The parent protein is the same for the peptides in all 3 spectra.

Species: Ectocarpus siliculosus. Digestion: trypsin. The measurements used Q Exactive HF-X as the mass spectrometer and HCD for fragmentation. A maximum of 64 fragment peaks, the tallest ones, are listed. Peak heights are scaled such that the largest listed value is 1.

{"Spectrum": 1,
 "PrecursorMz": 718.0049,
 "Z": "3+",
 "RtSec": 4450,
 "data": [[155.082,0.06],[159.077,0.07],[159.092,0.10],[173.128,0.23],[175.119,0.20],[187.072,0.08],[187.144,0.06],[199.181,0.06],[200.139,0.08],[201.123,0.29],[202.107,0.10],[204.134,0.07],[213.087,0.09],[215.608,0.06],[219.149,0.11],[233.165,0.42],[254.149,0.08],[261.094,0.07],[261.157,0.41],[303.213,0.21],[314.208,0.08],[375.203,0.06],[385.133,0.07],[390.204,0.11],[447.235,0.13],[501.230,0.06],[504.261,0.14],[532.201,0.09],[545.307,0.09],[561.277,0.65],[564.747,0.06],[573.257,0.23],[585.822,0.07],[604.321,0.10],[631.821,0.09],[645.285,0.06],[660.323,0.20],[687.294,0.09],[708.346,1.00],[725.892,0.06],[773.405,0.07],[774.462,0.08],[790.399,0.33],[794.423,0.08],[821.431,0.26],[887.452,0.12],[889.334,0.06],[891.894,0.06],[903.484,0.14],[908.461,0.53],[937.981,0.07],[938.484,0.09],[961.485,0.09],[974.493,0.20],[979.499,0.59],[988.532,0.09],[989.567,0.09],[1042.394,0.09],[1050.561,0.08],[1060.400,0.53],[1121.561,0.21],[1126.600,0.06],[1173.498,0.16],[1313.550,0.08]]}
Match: AKN[+0.9840]GEGESDGGGIASLFGGWGGK
Conf.: very likely
Fragment annotation: 708.346 [y7] | 561.277 [y6] | 979.499 [y10] | 908.461 [y9] | 261.157 [y3] | 201.123 [internal-SL] | 821.431 [y8] | 173.128 [internal-SL-28] | 1173.498 [b13] | 504.261 [y5] | 447.235 [y4] | 159.092 [immonium W] | 961.485 [y10-18] | 687.294 [b7] | 200.139 [b2] | 1313.550 [b15-18] | 187.072 [internal-GE] | 159.077 [internal-AS] | 204.134 [y2] | 501.230 [b5] | 215.608 [y4-17^2+] | 375.203 [internal-LFGG]

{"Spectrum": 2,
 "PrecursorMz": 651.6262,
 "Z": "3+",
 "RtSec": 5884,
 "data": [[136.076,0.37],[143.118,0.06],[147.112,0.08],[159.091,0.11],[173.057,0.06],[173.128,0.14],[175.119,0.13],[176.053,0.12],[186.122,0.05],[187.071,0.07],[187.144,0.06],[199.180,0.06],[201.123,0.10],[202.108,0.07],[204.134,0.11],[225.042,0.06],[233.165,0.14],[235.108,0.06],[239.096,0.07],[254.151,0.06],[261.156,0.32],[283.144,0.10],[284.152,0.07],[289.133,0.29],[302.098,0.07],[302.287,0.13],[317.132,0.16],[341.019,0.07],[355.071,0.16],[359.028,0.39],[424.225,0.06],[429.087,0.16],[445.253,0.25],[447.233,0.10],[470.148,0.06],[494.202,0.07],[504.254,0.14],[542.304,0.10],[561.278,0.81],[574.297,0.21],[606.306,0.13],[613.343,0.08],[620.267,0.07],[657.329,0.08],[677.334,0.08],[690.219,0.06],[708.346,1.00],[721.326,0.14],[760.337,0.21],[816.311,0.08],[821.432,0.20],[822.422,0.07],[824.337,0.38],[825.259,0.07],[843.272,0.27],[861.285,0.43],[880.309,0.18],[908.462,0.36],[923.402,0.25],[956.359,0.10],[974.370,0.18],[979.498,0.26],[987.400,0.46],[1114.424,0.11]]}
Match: N[+0.9840]GEGESDGGGIASLFGGWGGK
Conf.: near certain
Fragment annotation: 708.346 [y7] | 561.278 [y6] | 861.285 [b10] | 908.462 [y9] | 261.156 [y3] | 843.272 [b10-18] | 979.498 [y10] | 821.432 [y8] | 974.370 [b11] | 504.254 [y5] | 173.128 [internal-SL-28] | 1114.424 [b13-18] | 159.091 [immonium W] | 204.134 [y2] | 201.123 [internal-SL] | 447.233 [y4] | 956.359 [b11-18] | 147.112 [y1] | 187.071 [internal-GE] | 302.098 [b3] | 690.219 [b7] | 470.148 [b5-18] | 173.057 [b2] | 186.122 [y2-18]

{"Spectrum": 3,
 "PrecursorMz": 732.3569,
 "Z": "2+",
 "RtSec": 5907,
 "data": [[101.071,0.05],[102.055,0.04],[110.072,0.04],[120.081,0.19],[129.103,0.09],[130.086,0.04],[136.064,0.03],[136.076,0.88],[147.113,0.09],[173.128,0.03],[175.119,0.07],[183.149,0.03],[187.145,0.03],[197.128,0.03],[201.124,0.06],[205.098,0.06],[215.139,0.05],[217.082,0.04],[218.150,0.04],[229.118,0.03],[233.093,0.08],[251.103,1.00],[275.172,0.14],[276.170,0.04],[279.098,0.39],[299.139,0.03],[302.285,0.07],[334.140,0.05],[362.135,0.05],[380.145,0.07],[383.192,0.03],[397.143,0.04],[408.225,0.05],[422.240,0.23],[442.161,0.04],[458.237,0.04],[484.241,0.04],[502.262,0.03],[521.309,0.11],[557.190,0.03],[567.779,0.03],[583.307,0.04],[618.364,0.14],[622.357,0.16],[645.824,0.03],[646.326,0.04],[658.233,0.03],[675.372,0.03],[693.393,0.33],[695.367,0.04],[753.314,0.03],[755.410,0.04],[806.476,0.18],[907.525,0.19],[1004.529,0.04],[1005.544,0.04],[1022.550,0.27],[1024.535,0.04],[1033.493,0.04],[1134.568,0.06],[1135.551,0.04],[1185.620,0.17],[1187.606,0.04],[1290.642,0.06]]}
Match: N[+0.9840]YYDTLATVFGAK
Conf.: near certain
Fragment annotation: 251.103 [a2] | 136.076 [immonium Y] | 279.098 [b2] | 693.393 [y7] | 1022.550 [y10] | 422.240 [y4] | 907.525 [y9] | 120.081 [immonium F] | 806.476 [y8] | 1185.620 [y11] | 622.357 [y6] | 275.172 [y3] | 521.309 [y5] | 147.113 [y1] | 129.103 [y1-18] | 380.145 [internal-YDT] | 201.124 [y2-17] | 205.098 [internal-FG] | 362.135 [internal-YDT-18] | 215.139 [internal-TL] | 130.086 [y1-17] | 217.082 [internal-DT] | 442.161 [b3] | 218.150 [y2] | 187.145 [internal-TL-28] | 753.314 [b6-18] | 197.128 [internal-TL-18] | 658.233 [b5] | 557.190 [b4]

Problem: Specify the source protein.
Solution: ZNF598/HEL2 PAH domain-containing protein (Esi_0638_0005, D7G5E7).

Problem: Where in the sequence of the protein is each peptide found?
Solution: AKNGEGESDGGGIASLFGGWGGK (869-891), NGEGESDGGGIASLFGGWGGK (871-891), NYYDTLATVFGAK (961-973).

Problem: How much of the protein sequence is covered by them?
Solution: The coverage comes to 36 of 1003 residues, or 4%.